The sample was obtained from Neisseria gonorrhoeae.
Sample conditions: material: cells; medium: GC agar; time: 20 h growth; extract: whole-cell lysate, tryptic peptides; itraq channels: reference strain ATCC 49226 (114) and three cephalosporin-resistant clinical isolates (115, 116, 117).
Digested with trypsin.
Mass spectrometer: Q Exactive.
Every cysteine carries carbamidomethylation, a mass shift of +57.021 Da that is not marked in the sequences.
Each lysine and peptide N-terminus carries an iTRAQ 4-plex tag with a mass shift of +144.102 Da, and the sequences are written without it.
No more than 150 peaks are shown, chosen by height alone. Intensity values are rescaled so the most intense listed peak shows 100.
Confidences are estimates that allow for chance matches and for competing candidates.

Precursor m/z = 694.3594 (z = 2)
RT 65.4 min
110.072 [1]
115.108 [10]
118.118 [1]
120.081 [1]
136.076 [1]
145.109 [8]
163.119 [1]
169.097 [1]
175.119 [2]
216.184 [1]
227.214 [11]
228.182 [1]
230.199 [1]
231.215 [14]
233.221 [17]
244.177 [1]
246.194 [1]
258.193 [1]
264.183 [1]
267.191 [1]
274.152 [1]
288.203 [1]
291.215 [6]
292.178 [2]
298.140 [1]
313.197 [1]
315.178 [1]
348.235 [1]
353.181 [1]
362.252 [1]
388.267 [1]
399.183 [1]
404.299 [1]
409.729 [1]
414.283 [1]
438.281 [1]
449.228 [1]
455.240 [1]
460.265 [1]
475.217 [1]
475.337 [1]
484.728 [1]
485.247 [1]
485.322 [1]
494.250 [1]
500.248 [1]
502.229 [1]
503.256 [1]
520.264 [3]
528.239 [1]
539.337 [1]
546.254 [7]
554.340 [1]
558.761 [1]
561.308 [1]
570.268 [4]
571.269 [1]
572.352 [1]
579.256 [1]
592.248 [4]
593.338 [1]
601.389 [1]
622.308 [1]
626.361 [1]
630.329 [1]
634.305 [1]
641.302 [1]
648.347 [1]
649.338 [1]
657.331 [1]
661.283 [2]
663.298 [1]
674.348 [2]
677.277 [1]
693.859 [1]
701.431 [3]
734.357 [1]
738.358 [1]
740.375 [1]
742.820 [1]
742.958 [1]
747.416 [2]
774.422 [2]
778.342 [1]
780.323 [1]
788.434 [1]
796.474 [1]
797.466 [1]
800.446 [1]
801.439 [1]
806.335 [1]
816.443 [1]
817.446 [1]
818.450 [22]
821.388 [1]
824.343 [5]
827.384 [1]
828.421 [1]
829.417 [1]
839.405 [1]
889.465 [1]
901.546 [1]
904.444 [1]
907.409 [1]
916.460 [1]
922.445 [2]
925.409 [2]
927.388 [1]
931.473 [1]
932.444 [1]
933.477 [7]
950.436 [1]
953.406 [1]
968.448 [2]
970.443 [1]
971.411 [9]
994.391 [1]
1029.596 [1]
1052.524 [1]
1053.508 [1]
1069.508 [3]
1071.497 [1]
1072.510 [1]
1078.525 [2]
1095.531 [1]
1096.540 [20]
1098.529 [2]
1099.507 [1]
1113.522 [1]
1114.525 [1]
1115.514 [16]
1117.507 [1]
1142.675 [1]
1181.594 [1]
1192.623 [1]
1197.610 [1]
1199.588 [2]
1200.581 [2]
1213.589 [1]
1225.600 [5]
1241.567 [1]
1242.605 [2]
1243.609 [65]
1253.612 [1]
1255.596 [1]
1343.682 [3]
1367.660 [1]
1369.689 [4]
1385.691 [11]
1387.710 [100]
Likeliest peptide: unassigned